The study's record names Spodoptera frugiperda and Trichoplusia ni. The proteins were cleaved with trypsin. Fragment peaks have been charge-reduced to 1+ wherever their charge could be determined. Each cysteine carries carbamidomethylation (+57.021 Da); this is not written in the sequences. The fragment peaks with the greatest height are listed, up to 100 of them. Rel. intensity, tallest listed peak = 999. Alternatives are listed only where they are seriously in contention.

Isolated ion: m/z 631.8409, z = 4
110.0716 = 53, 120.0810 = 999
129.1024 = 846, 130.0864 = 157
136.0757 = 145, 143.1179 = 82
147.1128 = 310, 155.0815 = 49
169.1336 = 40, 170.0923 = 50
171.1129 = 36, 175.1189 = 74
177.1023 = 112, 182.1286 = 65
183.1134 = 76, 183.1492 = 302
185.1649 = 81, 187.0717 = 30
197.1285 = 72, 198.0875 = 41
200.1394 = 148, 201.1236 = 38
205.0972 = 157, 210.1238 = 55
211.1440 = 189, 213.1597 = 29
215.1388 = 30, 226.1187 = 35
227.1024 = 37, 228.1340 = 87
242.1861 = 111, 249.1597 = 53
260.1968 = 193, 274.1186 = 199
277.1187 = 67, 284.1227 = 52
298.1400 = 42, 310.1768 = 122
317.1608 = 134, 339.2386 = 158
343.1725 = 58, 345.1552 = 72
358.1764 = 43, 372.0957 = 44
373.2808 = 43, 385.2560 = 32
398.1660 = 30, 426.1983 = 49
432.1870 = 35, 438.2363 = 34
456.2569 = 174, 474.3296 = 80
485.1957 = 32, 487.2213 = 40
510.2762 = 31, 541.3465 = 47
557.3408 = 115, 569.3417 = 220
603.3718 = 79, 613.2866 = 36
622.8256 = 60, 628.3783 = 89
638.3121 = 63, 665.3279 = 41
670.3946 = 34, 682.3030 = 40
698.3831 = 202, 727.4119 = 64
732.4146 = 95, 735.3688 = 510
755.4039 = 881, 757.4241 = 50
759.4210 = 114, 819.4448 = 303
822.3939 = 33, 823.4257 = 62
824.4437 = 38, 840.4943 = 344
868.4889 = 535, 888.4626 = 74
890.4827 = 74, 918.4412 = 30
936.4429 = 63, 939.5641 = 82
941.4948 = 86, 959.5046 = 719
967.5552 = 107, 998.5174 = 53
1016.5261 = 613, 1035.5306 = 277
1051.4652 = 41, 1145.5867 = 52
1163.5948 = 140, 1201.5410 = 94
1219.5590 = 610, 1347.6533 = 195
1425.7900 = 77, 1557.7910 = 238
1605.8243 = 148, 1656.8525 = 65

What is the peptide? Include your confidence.
RGELLEGIVPLKPADNSPEAQYK, probability 99%

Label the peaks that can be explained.
129.1024 y1-H2O, 130.0864 y1-NH3, 136.0757 imm Y, 147.1128 y1, 284.1227 internal PAD, 298.1400 internal PEA, 310.1768 y2, 339.2386 internal PLK, 343.1725 b3, 398.1660 internal PADN, 426.1983 internal PEAQ, 438.2363 y3, 456.2569 b4, 485.1957 internal PADNS, 541.3465 a5, 569.3417 b5, 638.3121 y5, 665.3279 y12-H2O++, 698.3831 b6, 727.4119 a7, 735.3688 y6, 755.4039 b7, 822.3939 y7, 840.4943 a8, 868.4889 b8, 936.4429 y8, 939.5641 a9, 967.5552 b9, 1051.4652 y9, 1201.5410 y11-H2O, 1219.5590 y11, 1347.6533 y12, 1557.7910 y14, 1656.8525 y15

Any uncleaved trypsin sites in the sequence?
Cleavage was missed after R1, for a total of 1.